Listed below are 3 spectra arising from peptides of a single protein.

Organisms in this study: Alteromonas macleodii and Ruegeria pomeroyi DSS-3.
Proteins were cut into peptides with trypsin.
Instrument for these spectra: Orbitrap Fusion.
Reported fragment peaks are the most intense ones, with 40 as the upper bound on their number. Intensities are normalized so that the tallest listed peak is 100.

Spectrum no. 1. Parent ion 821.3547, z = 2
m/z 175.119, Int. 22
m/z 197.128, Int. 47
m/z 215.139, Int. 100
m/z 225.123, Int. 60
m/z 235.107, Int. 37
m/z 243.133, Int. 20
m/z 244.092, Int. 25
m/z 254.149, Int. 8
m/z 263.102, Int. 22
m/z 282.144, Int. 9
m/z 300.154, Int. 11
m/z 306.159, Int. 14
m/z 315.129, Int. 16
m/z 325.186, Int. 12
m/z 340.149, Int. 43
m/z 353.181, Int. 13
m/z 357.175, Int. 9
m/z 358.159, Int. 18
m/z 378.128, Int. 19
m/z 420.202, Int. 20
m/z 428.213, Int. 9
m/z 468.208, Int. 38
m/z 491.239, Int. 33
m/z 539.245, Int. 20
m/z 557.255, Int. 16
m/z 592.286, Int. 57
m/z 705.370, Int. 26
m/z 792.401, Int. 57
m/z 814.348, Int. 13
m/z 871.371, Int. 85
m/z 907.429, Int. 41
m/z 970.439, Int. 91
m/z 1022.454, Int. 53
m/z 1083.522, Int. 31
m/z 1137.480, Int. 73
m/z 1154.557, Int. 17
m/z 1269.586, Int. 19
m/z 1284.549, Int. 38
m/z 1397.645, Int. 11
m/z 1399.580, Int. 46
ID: ELDFDDDSLTANMR - 0.99
Fragment ions: 175.119 y1, 215.139 a2, 225.123 b2-H2O, 235.107 int. DF-CO, 243.133 b2, 263.102 int. DF, 306.159 y2, 340.149 b3-H2O, 358.159 b3, 378.128 int. DFD, 420.202 y3, 491.239 y4, 592.286 y5, 705.370 y6, 792.401 y7, 907.429 y8, 1022.454 y9, 1137.480 y10, 1284.549 y11, 1399.580 y12
Probable co-eluting peptide: ELGADAIVGSFC(cam)GTSR/2 at m/z 820.39, with 300.154 b3, 557.255 b6, 814.348 y7, 871.371 y8, 970.439 y9, 1083.522 y10, 1154.557 y11, 1269.586 y12, 1397.645 y14

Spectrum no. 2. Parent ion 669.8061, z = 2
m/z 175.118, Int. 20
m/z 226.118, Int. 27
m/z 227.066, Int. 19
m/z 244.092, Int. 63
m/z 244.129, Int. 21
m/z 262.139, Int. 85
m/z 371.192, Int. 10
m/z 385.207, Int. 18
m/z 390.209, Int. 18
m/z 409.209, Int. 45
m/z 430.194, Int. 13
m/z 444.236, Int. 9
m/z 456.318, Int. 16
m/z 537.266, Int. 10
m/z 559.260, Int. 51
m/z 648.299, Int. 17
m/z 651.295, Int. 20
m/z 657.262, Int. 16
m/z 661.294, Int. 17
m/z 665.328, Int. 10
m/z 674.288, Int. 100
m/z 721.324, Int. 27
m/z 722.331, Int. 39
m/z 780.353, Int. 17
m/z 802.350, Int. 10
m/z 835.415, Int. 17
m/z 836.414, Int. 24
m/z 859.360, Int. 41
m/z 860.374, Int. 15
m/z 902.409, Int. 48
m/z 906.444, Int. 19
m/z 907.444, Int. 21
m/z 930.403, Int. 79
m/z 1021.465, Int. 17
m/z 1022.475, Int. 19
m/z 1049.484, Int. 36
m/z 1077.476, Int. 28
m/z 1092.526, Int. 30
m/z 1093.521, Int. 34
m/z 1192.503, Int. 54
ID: RTWDDQGAFDK - 0.99
Fragment ions: 244.092 int. DQ, 244.129 y2-H2O, 262.139 y2, 409.209 y3, 430.194 b7++, 444.236 b3, 537.266 y5, 559.260 b4, 648.299 y6-NH3, 657.262 b5-NH3, 661.294 parent-NH3++, 665.328 y6, 674.288 b5, 780.353 y7, 802.350 b6, 859.360 b7, 902.409 a8, 930.403 b8, 1049.484 a9, 1077.476 b9, 1192.503 b10

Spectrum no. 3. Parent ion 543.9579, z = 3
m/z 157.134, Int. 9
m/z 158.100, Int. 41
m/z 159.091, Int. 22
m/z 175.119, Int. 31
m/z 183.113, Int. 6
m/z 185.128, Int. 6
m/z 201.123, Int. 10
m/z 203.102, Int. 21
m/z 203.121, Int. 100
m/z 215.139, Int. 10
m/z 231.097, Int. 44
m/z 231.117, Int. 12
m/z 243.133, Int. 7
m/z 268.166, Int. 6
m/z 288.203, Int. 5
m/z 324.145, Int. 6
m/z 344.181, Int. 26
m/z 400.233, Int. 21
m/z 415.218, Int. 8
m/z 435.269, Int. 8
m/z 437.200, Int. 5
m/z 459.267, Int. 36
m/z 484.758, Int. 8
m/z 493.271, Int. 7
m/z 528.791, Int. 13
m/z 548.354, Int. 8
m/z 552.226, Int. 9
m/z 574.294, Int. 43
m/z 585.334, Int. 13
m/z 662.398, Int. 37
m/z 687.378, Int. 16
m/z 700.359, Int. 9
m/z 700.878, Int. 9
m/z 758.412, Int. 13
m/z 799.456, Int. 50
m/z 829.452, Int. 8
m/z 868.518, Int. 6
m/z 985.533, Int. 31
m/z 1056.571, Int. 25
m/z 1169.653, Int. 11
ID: MVTELAWHNLFIR - 0.99
Fragment ions: 157.134 int. LA-CO, 159.091 imm. W, 175.119 y1, 183.113 int. VT-H2O, 185.128 int. LA, 201.123 int. VT, 203.102 int. TE-CO, 203.121 a2, 215.139 int. EL-CO, 231.097 int. TE, 231.117 b2, 243.133 int. EL, 288.203 y2, 324.145 int. WH, 344.181 int. TEL, 400.233 y6++, 415.218 int. TELA, 435.269 y3, 484.758 y7-NH3++, 493.271 y7++, 528.791 y8++, 548.354 y4, 574.294 b5, 585.334 y9++, 662.398 y5, 799.456 y6, 985.533 y7, 1056.571 y8, 1169.653 y9

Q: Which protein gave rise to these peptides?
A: Phosphoenolpyruvate carboxykinase (ATP) (pckA, Q5LVJ2, Ruegeria pomeroyi).

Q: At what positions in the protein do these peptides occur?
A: MVTELAWHNLFIR (125-137), ELDFDDDSLTANMR (311-324), RTWDDQGAFDK (492-502).

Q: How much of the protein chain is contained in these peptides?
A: Sequence coverage is 7% (38 of 532 residues).